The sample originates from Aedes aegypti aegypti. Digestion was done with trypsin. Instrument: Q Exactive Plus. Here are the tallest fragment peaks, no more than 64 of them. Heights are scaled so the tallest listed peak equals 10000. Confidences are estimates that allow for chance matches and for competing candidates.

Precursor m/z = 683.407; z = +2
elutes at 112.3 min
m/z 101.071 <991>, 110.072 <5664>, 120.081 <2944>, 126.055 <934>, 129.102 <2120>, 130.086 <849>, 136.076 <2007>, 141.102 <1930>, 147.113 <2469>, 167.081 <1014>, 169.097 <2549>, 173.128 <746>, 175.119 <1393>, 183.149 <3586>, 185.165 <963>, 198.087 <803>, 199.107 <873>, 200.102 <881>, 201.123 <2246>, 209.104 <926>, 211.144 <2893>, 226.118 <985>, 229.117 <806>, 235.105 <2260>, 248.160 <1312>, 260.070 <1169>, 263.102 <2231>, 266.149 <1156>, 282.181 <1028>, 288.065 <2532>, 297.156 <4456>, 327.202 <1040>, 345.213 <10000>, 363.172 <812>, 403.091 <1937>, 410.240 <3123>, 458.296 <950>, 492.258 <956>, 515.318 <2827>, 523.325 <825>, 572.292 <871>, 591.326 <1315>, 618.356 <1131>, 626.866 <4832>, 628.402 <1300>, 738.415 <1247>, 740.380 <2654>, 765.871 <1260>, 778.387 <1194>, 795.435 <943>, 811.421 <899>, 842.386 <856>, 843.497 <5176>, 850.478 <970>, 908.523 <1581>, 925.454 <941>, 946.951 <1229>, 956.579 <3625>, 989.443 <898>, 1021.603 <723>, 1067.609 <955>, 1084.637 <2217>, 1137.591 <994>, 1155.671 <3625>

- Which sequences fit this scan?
  LPAQLSQIGLPTK (confidence 99%)

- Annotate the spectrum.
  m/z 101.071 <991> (imm. Q), 110.072 <5664> (none), 120.081 <2944> (none), 126.055 <934> (none), 129.102 <2120> (y_1-H2O), 130.086 <849> (y_1-NH3), 136.076 <2007> (none), 141.102 <1930> (int. PA-CO), 147.113 <2469> (y_1), 167.081 <1014> (none), 169.097 <2549> (int. PA), 173.128 <746> (int. LS-CO), 175.119 <1393> (none), 183.149 <3586> (a_2), 185.165 <963> (none), 198.087 <803> (none), 199.107 <873> (int. PT), 200.102 <881> (int. AQ), 201.123 <2246> (int. LS), 209.104 <926> (none), 211.144 <2893> (b_2), 226.118 <985> (none), 229.117 <806> (none), 235.105 <2260> (none), 248.160 <1312> (y_2), 260.070 <1169> (none), 263.102 <2231> (none), 266.149 <1156> (none), 282.181 <1028> (b_3), 288.065 <2532> (none), 297.156 <4456> (int. PAQ), 327.202 <1040> (y_3-H2O), 345.213 <10000> (y_3), 363.172 <812> (none), 403.091 <1937> (none), 410.240 <3123> (b_4), 458.296 <950> (y_4), 492.258 <956> (none), 515.318 <2827> (y_5), 523.325 <825> (b_5), 572.292 <871> (none), 591.326 <1315> (none), 618.356 <1131> (y_12-NH3 2+), 626.866 <4832> (y_12 2+), 628.402 <1300> (y_6), 738.415 <1247> (b_7), 740.380 <2654> (none), 765.871 <1260> (none), 778.387 <1194> (none), 795.435 <943> (none), 811.421 <899> (none), 842.386 <856> (none), 843.497 <5176> (y_8), 850.478 <970> (none), 908.523 <1581> (b_9), 925.454 <941> (none), 946.951 <1229> (none), 956.579 <3625> (y_9), 989.443 <898> (none), 1021.603 <723> (b_10), 1067.609 <955> (y_10-NH3), 1084.637 <2217> (y_10), 1137.591 <994> (none), 1155.671 <3625> (y_11)

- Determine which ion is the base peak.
  m/z 345.213 corresponds to y_3, i.e. the last 3 residues (PTK), charge 1+.

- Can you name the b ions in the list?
  b2, b3, b4, b5, b7, b9 and b10.

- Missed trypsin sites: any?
  It has none.